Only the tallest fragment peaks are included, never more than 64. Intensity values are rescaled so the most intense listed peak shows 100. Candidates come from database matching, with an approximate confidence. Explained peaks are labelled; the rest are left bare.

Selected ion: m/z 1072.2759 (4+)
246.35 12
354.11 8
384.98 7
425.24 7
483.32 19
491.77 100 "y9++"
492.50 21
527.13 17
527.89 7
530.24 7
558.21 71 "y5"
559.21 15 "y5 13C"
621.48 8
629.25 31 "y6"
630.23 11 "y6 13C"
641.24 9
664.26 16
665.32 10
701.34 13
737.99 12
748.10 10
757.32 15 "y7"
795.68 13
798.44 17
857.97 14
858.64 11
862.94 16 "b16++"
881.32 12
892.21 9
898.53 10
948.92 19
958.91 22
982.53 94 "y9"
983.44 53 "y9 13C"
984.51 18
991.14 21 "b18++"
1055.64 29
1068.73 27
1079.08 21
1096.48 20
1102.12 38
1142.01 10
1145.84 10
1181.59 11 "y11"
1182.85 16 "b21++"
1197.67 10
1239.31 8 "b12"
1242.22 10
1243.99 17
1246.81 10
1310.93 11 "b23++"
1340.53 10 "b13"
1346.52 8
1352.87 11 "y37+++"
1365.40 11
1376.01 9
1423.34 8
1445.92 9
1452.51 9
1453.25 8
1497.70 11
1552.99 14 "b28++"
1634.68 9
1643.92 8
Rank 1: QTPSGTASRQPQTQQQQQQQQQQQGLGQQAPQQAPSQAR via the M+1 peak
Reliability: 0.85
Close rivals: something unlisted (0.15)
Modifications: none; Formula: C172H282N64O65; Monoisotopic mass: 4284.0728 Da; Backbone bonds with an ion: 12 of 38; Species: Mus musculus; Observed mass: 4285.074 Da (M+1 peak)

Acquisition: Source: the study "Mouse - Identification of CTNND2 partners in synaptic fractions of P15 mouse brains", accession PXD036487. Sample from Mus musculus. The study seeks binding partners of the synaptic protein CTNND2 (delta-catenin) in developing synapses. Synaptic membrane fractions from postnatal day 15 mouse brains were immunoprecipitated with an anti-CTNND2 antibody or control rabbit IgG, and the bound proteins were identified by LC-MS/MS. Sample conditions: strain: Swiss; material: brain synaptic membrane fraction; time: postnatal day 15. Cleaved with trypsin. Fragmentation was carried out by HCD, with Orbitrap Fusion as the instrument. Fragment m/z values are accurate only to about 0.5.